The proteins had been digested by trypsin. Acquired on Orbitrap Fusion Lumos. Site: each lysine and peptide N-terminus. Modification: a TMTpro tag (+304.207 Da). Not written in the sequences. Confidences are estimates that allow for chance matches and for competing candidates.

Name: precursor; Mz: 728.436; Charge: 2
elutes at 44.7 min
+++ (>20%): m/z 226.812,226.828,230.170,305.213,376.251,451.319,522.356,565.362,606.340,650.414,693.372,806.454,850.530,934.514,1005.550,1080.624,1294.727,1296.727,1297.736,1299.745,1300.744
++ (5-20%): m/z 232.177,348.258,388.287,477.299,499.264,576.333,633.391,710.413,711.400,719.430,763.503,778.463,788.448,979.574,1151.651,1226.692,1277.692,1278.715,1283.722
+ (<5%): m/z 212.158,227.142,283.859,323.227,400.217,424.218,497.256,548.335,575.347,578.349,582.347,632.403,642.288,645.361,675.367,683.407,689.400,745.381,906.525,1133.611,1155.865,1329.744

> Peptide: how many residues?
The peptide is 8 residues long.

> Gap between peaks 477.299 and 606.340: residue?
That is a gap of 129.041, so it matches glutamate (E) (residue mass 129.043).

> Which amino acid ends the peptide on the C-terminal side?
Lysine (K).

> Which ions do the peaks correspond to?
305.21 -> cleaved tag, 348.26 -> a1, 376.25 -> b1, 400.22 -> int SIQA, 451.32 -> y1, 477.30 -> b2, 522.36 -> y2, 578.35 -> a3, 606.34 -> b3, 632.40 -> y3-H2O, 633.39 -> y3-NH3, 650.41 -> y3, 675.37 -> b4-H2O, 693.37 -> b4, 719.43 -> prec-H2O 2+, 763.50 -> y4, 778.46 -> a5, 788.45 -> b5-H2O, 806.45 -> b5, 850.53 -> y5, 906.53 -> a6, 934.51 -> b6, 979.57 -> y6, 1005.55 -> b7, 1080.62 -> y7

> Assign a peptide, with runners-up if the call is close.
ATESIQAK (99%)

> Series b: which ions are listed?
b1, b2, b3, b4, b5, b6 and b7.

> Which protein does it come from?
Peptidase T (pepT, Q6MJ83), residues 306 to 313.